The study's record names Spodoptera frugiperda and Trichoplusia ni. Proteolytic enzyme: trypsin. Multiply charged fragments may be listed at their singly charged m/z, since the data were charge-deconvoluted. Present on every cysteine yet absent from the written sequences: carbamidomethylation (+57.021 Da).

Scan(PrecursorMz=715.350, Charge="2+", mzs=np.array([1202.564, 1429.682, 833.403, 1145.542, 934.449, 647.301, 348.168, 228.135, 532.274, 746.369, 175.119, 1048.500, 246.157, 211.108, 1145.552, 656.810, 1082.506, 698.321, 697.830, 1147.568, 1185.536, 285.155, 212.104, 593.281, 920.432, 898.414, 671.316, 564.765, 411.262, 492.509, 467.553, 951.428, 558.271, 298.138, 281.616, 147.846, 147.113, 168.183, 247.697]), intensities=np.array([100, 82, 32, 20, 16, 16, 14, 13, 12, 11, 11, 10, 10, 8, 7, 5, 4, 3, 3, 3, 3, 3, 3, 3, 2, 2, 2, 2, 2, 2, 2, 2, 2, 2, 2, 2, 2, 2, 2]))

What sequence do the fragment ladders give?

At charge 2+, a precursor m/z of 715.350 gives a neutral mass of 1428.685 Da.

y series, read from the C-terminus, starting from water plus a proton (19.018):
y1 175.119: +156.101 = R
y? 532.274: +357.155 = a stretch of undetermined residues
y? 647.301: +115.027 = D
y? 746.369: +99.068 = V
y? 833.403: +87.034 = S
y? 934.449: +101.046 = T
y? 1048.500: +114.051 = N
y? 1145.542: +97.042 = P
y? 1202.564: +57.022 = G
Delta (MH+ - last y): 227.13 = a mass that would fit A + R, or L/I + N, or Q + V

Beginning at a proton (1.007), read the b ions from the N-terminus:
b2 228.135: +227.128 = a mass that would fit A + R, or L/I + N, or Q + V
b3 285.155: +57.020 = G

From these steps alone: (227.128 Da)GPNTSVD(357.155 Da)R.

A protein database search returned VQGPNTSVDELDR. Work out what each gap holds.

VQ accounts for the 227.128 gap (calc. 227.127).
ELD accounts for the 357.155 gap (calc. 357.154).
Total: 1428.684 Da calculated, 1428.685 Da from the precursor.

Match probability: 99%
Peak labels: 175.119 y1, 211.108 b2-NH3, 212.104 internal-PN, 228.135 b2, 285.155 b3, 532.274 y4, 564.765 y10-NH3 2+, 593.281 y11-NH3 2+, 647.301 y5, 656.810 y12-H2O 2+, 746.369 y6, 833.403 y7, 934.449 y8, 1048.500 y9, 1145.542 y10, 1185.536 y11-NH3, 1202.564 y11